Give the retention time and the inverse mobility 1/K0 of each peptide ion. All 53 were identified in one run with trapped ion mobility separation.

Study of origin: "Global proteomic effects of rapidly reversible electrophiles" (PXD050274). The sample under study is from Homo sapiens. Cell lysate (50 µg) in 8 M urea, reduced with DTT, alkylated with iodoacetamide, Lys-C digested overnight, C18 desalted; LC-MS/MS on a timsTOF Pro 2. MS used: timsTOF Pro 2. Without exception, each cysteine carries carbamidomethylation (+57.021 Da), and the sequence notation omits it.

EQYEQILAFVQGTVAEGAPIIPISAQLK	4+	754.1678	55.9	1.028
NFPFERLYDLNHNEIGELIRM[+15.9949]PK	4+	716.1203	41.4	0.946
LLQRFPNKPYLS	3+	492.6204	28.5	0.837
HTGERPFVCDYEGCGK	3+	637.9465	21.7	0.908
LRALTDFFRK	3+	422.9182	31.7	0.741
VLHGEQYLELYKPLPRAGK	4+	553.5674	29.2	0.867
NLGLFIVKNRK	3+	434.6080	27.2	0.718
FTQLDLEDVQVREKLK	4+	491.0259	31.3	0.752
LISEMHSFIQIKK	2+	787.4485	29.5	1.083
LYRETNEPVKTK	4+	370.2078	15.0	0.720
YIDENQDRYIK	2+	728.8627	21.4	1.001
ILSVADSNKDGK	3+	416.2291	18.2	0.761
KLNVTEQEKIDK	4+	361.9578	17.4	0.710
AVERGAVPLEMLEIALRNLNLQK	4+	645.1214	52.0	0.876
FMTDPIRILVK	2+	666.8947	37.9	1.005
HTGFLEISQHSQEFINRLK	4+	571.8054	33.6	0.857
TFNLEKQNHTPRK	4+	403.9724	15.5	0.714
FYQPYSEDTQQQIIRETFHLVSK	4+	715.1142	40.8	0.903
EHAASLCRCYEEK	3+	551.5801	16.4	0.818
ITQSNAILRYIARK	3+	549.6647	29.9	0.844
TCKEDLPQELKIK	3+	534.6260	24.7	0.846
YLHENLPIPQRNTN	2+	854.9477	26.7	1.078
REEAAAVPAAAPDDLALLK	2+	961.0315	34.3	1.158
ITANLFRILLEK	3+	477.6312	43.3	0.795
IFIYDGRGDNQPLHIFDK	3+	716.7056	36.5	0.932
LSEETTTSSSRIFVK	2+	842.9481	24.4	1.117
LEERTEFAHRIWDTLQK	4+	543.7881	32.2	0.835
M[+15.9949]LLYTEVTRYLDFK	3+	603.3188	43.0	0.895
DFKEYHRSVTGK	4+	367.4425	16.2	0.707
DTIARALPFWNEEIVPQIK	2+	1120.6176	45.3	1.258
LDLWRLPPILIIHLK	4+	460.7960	49.0	0.803
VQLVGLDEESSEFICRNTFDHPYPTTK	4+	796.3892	37.4	1.036
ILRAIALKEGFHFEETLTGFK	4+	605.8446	37.8	0.966
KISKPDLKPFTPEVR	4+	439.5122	24.7	0.767
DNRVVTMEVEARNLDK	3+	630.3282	28.0	0.871
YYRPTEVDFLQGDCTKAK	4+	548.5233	28.8	0.871
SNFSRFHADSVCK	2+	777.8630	20.0	1.001
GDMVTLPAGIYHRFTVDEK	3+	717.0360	36.0	0.899
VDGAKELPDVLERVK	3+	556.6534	30.2	0.869
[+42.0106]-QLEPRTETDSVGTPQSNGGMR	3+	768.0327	20.5	0.968
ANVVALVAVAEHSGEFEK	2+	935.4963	38.9	1.220
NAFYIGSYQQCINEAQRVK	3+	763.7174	32.7	0.985
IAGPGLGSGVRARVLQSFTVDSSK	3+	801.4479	33.4	1.067
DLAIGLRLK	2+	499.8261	33.6	0.873
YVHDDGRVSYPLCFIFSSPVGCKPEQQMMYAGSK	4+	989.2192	40.9	1.031
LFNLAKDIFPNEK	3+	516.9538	38.5	0.778
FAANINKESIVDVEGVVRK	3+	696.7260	31.5	0.987
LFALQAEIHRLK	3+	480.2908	31.0	0.772
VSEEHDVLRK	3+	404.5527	14.8	0.714
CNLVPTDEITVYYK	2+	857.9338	36.5	1.095
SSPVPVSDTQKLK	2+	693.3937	21.0	0.994
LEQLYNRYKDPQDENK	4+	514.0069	21.5	0.832
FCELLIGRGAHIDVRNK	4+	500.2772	28.2	0.857